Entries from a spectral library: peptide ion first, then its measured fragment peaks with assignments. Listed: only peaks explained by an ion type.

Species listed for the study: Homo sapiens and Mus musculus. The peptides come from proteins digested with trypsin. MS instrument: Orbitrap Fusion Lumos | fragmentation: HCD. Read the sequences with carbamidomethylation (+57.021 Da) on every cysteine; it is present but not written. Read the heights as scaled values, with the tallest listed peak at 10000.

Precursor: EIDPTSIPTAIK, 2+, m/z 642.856
927.552 = 10000 y9
529.336 = 8568 y5
464.280 = 6399 y9^2
1042.579 = 6000 y10
215.139 = 5682 a2
729.452 = 4236 y7
830.499 = 3257 y8
340.151 = 2120 b3-H2O
225.124 = 2014 b2-H2O
147.113 = 1251 y1
243.135 = 1014 b2
521.794 = 857 y10^2
358.162 = 830 b3
Certainty: 0.99

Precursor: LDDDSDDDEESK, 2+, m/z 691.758
1154.394 = 10000 y10
1269.421 = 8164 y11
924.342 = 5596 y8
229.118 = 4482 b2
1039.368 = 4070 y9
201.123 = 3420 a2
837.310 = 3140 y7
722.284 = 2095 y6
344.146 = 1649 b3
234.145 = 1523 y2
492.230 = 1217 y4
1251.411 = 1203 y11-H2O
607.257 = 1129 y5
231.061 = 1041 int(DD)
363.188 = 955 y3
459.172 = 928 b4
1136.384 = 928 y10-H2O
345.177 = 566 y3-H2O
433.120 = 565 int(DDDS)
346.088 = 548 int(DDD)
203.066 = 411 int(DS)
906.333 = 410 y8-H2O
1021.358 = 372 y9-H2O
147.113 = 349 y1
318.093 = 345 int(DDS)
682.752 = 338 precursor-H2O^2
441.162 = 327 b4-H2O
528.194 = 306 b5-H2O
185.056 = 304 int(DS-H2O)
474.220 = 278 y4-H2O
546.204 = 277 b5
661.231 = 195 b6
819.298 = 188 y7-H2O
326.135 = 175 b3-H2O
300.083 = 172 int(DDS-H2O)
1149.366 = 166 b10
776.258 = 148 b7
626.209 = 138 y11-H2O^2
568.697 = 136 y10-H2O^2
643.221 = 133 b6-H2O
Certainty: 0.99

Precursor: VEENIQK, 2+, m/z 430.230
760.384 = 10000 y6
631.341 = 7456 y5
201.123 = 6646 a2
229.118 = 2920 b2
742.374 = 2529 y6-H2O
147.113 = 2479 y1
275.172 = 2384 y2
258.145 = 2074 y2-NH3
502.299 = 1674 y4
613.329 = 1473 y5-H2O
743.363 = 1235 y6-NH3
257.161 = 1029 y2-H2O
244.093 = 880 int(EN)
373.135 = 789 int(EEN)
357.177 = 775 int(ENI)
242.150 = 740 int(IQ)
388.256 = 725 y3
472.204 = 650 b4
486.220 = 588 int(EENI)
Certainty: 0.99

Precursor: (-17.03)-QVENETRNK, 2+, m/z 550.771
183.113 = 10000 a2
518.304 = 7926 y4
761.388 = 6232 y6
647.346 = 5504 y5
542.258 = 4812 precursor-NH3^2
381.199 = 4478 y6^2
541.764 = 3885 precursor-H2O^2
445.720 = 3599 y7^2
954.425 = 3446 b8
840.384 = 3072 b7
211.108 = 2937 b2
436.715 = 2715 y7-H2O^2
744.362 = 2715 y6-NH3
890.431 = 2555 y7
244.093 = 2142 int(EN)
340.150 = 2003 b3
501.279 = 1946 y4-NH3
147.113 = 1901 y1
417.257 = 1862 y3
261.156 = 1833 y2
583.237 = 1789 b5
226.082 = 1537 int(EN-H2O)
630.319 = 1339 y5-NH3
201.123 = 1328 int(VE-CO)
873.405 = 1313 y7-NH3
454.194 = 1207 b4
629.336 = 1120 y5-H2O
312.155 = 995 a3
372.686 = 861 y6-NH3^2
244.130 = 810 y2-NH3
872.419 = 793 y7-H2O
743.379 = 793 y6-H2O
426.198 = 767 a4
437.208 = 762 y7-NH3^2
229.119 = 737 int(VE)
500.294 = 565 y4-H2O
501.241 = 537 int(NETR)
400.229 = 512 y3-NH3
926.434 = 482 a8
Certainty: 0.99